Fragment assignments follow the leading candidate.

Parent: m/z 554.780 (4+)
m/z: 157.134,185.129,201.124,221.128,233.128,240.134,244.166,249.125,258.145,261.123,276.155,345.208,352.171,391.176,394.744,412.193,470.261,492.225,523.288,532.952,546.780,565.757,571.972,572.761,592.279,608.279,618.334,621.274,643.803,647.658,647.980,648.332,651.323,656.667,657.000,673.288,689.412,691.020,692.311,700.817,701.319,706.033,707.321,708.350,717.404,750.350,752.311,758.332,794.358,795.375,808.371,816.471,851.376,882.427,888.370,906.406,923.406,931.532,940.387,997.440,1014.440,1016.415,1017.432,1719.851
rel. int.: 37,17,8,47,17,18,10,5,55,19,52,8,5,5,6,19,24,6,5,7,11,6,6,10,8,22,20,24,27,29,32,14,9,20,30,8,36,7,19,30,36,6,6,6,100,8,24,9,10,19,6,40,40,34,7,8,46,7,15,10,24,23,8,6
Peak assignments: 221.128 [a2]; 249.125 [b2]; 258.145 [y2-H2O]; 276.155 [y2]; 391.176 [y3]; 492.225 [y4]; 572.761 [y9(2+)]; 608.279 [y10(2+)]; 618.334 [b6]; 621.274 [y5]; 643.803 [y11(2+)]; 647.658 [b18(3+)]; 656.667 [y18(3+)]; 657.000 [y18(3+) isotope]; 689.412 [a7]; 692.311 [y12-NH3(2+)]; 700.817 [y12(2+)]; 701.319 [y12(2+) isotope]; 717.404 [b7]; 750.350 [y13(2+)]; 758.332 [y6]; 816.471 [b8]; 1016.415 [y8]
Match: TFVRGGVVNAAKEEHETDEK - 99%
Mods: none | Formula: C94H150N28O34 | Theoretical neutral mass: 2215.0869 Da | Bonds covered: 13 of 19 | From protein: U2 snRNP-associated SURP motif-containing protein (U2SURP, O15042) | Neutral mass: 2215.091 Da | Stretches of unproven order: T1-F2, V3-G6, E19-K20

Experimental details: The analysed material came from Homo sapiens. Protease for the digest: trypsin. Precursors were fragmented using HCD.